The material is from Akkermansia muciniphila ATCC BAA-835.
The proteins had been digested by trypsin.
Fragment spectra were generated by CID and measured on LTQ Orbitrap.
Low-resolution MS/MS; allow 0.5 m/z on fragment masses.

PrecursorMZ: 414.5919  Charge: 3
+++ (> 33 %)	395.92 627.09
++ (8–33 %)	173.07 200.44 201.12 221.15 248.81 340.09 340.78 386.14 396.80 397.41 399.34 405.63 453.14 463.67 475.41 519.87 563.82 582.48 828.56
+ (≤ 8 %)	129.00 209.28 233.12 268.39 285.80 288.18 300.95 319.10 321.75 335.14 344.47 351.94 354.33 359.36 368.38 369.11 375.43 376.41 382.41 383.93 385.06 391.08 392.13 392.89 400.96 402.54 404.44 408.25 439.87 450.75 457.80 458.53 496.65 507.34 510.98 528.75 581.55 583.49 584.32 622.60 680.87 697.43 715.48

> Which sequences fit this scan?
#1 GKPLTSLSGILR, 95%

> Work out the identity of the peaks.
201.12 (y(3)++), 248.81 (b(5)++), 288.18 (y(2)), 395.92 (y(11)+++), 519.87 (y(10)-H2O++), 584.32 (b(6)), 697.43 (b(7))

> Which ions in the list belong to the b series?
b5, b6 and b7.